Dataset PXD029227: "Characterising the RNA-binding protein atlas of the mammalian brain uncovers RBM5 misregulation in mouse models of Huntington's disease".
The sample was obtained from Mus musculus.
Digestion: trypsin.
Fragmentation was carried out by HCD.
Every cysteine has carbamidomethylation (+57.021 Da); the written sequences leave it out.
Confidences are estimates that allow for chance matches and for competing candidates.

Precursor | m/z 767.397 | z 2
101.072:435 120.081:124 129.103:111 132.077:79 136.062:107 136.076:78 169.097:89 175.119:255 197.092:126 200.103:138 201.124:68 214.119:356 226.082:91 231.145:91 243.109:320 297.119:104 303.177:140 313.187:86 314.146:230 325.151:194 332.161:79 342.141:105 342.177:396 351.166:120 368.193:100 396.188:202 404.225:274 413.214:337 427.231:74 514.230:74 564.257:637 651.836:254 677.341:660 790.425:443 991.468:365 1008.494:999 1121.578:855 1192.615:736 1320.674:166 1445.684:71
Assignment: VNQAIW(diox)LLCTGAR
Estimated confidence: 90%
Other candidates: none in contention
Modified residues: dioxidation on W6
Elemental formula: C66H108N20O20S
Theoretical neutral mass: 1532.7769 Da
Matched intensity: 86%
Taxon: Mus musculus
Order taken from the database: V1-N2, G11-A12
Fragment matches: {"imm(Q)": 101.07, "y1+": 175.12, "b2-NH3+": 197.09, "int(QA)": 200.10, "b2+": 214.12, "int(NQ)": 243.11, "y3+": 303.18, "int(QAI)": 313.19, "int(NQA)": 314.15, "b3-NH3+": 325.15, "int(IW(diox))": 332.16, "b3+": 342.18, "b4-NH3+": 396.19, "y4+": 404.23, "b4+": 413.21, "int(NQAI)": 427.23, "y5+": 564.26, "y11-H2O++": 651.84, "y6+": 677.34, "y7+": 790.43, "y8-NH3+": 991.47, "y8+": 1008.49, "y9+": 1121.58, "y10+": 1192.62, "y11+": 1320.67}